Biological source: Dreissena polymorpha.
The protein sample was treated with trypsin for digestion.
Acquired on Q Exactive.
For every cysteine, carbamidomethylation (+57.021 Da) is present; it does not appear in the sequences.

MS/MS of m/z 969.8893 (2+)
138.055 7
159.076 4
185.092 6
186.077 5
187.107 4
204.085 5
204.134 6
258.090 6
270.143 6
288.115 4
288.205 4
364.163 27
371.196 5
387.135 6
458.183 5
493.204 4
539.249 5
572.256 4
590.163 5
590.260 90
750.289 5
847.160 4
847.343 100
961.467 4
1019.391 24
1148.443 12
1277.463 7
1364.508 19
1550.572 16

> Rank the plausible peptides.
* VSTTGESEEGDPCPECGK, probability 0.99

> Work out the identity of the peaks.
847.343 y7+; 590.260 y5+; 364.163 y3+; 1019.391 y9+; 1364.508 y12+; 1550.572 y14+; 1148.443 y10+; 387.135 internal CPE; 204.134 y2+; 258.090 internal PC; 270.143 b3-H2O+; 371.196 b4-H2O+; 750.289 y6+; 493.204 y4+; 187.107 b2+; 159.076 internal TG